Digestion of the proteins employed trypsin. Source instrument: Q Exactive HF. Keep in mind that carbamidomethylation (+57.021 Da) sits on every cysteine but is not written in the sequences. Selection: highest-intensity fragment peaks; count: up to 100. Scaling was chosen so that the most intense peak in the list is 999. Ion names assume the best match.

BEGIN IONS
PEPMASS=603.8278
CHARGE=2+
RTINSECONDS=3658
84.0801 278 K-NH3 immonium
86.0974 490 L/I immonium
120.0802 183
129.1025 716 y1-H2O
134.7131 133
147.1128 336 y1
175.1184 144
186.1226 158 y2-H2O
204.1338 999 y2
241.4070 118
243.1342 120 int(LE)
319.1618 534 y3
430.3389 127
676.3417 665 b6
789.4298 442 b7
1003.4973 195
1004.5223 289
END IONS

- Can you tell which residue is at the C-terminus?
  K, lysine.

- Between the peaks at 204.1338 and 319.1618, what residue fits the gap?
  The distance between the peaks is 115.0280, which fits the residue mass of aspartate (D), 115.0269.

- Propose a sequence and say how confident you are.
  #1 RGGYLELVDGK (high)